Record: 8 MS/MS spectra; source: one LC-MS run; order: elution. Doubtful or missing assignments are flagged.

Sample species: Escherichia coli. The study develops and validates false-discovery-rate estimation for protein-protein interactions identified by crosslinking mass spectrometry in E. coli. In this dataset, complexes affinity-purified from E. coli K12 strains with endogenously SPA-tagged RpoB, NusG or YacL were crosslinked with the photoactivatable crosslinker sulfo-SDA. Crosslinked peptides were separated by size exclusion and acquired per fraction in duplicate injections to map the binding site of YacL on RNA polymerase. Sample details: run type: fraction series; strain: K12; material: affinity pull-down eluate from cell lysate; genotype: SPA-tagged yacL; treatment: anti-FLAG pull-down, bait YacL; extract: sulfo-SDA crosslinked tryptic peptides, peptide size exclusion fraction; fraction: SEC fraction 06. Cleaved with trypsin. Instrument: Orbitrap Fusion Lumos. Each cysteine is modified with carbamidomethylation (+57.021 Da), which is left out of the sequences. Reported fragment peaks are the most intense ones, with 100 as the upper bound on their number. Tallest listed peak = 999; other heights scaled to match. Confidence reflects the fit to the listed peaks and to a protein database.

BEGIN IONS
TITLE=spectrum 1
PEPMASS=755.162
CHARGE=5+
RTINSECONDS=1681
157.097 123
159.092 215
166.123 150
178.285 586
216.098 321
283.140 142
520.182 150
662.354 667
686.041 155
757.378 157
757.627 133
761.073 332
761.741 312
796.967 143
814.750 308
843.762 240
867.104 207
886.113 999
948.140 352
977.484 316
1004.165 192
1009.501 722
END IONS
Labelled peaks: -
Leading candidate: unassigned

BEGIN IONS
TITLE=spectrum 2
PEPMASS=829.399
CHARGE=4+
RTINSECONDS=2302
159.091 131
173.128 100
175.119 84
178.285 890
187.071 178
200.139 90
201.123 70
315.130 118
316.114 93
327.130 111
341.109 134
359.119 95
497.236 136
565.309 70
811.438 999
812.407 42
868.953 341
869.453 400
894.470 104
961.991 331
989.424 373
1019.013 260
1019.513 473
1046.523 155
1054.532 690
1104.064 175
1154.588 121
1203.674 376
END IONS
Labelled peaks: -
Leading candidate: none found

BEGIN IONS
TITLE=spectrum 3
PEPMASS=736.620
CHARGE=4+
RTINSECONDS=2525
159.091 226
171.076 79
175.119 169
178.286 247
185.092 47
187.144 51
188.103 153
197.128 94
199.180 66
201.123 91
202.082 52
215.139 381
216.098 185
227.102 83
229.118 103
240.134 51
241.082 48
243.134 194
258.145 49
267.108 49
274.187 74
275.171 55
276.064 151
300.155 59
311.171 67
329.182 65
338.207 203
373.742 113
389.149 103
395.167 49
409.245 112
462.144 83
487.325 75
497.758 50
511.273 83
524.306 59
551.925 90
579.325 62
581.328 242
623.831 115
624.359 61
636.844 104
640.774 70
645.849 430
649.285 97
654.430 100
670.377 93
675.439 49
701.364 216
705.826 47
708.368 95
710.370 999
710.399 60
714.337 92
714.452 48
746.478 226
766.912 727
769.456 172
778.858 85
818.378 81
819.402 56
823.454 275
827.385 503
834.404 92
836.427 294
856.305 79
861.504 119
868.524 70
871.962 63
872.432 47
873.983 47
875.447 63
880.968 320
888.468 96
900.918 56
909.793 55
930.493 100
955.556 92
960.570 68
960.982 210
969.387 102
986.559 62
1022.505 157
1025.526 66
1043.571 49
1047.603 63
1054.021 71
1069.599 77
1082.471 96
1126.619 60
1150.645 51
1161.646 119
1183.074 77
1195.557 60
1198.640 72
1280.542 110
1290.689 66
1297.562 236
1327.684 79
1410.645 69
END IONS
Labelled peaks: 175.119 y1 +R; 1161.646 y9; 581.328 y9^2; 1290.689 y10 +E; 645.849 y10^2; 960.982 y16^2; 1195.557 b10; 827.385 b14^2; 551.925 b14^3; 1043.571 y8-17; 636.844 y10-18^2; 818.378 b14-18^2
Leading candidate: EFYGRQLETAASHYETQLRPPFFR (likely)

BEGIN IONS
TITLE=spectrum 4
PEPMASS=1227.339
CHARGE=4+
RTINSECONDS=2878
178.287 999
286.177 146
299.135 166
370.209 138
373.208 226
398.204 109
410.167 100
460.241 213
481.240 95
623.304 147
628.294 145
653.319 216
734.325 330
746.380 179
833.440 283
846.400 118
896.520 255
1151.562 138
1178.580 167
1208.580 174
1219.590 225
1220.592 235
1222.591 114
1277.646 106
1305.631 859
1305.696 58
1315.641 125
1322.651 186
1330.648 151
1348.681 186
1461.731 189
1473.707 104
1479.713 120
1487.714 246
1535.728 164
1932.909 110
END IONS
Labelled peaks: -
Leading candidate: no peptide assigned

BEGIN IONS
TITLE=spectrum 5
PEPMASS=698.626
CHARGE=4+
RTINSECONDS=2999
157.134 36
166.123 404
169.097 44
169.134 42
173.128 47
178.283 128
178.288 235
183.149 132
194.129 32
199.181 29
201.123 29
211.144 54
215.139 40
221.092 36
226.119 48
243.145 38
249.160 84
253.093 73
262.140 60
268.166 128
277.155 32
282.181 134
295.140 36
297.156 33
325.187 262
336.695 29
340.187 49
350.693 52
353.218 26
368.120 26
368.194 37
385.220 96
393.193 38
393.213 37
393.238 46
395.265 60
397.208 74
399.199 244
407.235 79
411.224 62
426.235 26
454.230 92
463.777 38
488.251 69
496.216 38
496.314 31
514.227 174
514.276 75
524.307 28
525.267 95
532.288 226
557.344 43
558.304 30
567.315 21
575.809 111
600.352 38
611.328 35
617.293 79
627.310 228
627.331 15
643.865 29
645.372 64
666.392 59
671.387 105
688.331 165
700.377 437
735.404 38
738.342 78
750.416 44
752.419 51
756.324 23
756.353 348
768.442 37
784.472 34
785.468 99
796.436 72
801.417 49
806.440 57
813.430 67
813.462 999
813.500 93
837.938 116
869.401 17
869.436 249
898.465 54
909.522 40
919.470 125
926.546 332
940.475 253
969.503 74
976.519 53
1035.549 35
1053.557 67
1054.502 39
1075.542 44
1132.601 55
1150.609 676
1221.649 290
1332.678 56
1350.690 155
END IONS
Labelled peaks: -
Leading candidate: unknown

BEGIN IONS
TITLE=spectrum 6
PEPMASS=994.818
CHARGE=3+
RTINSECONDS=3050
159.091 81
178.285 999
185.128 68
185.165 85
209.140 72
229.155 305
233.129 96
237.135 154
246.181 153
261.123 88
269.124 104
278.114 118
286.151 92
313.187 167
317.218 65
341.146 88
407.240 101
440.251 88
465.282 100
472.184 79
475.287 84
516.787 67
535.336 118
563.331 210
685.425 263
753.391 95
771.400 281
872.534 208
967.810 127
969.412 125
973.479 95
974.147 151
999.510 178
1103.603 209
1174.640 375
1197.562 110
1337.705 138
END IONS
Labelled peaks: -
Leading candidate: unassigned

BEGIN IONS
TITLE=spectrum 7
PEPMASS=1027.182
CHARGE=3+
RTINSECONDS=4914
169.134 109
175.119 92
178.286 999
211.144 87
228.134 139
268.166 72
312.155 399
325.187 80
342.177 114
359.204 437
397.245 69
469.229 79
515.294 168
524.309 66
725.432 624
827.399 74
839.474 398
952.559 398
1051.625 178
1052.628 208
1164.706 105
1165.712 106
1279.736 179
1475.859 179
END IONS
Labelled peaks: -
Leading candidate: no peptide assigned

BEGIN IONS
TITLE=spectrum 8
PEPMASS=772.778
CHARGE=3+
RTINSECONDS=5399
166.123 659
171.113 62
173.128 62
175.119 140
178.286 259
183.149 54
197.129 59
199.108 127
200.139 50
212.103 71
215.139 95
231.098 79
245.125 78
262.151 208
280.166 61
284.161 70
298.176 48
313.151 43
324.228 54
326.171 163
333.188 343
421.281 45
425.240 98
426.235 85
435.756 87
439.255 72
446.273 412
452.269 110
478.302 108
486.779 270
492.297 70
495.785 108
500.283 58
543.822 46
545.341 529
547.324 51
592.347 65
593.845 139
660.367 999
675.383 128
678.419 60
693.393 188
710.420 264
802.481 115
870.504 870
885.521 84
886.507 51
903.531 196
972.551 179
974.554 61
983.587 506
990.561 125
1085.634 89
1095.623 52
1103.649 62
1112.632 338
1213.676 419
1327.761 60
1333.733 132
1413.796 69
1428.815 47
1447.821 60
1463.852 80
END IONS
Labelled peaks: -
Leading candidate: unidentified